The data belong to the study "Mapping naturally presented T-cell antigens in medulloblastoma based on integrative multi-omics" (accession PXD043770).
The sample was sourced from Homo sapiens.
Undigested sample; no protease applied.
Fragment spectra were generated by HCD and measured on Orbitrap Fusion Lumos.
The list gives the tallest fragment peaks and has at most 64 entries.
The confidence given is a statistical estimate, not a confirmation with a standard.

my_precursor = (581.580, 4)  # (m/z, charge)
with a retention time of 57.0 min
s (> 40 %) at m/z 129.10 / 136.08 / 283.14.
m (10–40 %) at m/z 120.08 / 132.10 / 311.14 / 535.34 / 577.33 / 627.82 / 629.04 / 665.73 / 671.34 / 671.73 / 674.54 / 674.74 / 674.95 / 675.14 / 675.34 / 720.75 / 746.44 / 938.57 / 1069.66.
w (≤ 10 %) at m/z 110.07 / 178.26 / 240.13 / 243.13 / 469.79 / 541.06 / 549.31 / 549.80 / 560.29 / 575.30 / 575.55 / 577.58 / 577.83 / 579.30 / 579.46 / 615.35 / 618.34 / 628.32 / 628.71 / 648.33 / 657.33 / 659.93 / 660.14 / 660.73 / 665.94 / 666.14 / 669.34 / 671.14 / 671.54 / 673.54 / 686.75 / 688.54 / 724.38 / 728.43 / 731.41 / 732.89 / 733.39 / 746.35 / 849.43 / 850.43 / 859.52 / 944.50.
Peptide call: YFEKSKEQLTPLIKKAGTEL
Estimated probability: 90%
Modified residues: none
Molecular formula: C107H175N25O32
Calculated monoisotopic mass: 2322.2835 Da
Matched intensity: 47%
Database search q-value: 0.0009
From protein: Apolipoprotein A-II (APOA2, P02652)
Species: Homo sapiens
Ions assigned: [(132.10, "y1"), (618.34, "y6"), (746.44, "y7"), (859.52, "y8"), (1069.66, "y10"), (535.34, "y10++"), (628.71, "y17+++"), (671.73, "y18+++"), (720.75, "y19+++"), (311.14, "b2"), (627.82, "b10++"), (732.89, "b12++"), (731.41, "b19+++"), (243.13, "y2-H2O"), (728.43, "y7-H2O"), (724.38, "b12-NH3++"), (283.14, "a2"), (120.08, "F immonium"), (136.08, "Y immonium"), (629.04, "y17+++ 13C"), (733.39, "b12++ 13C")]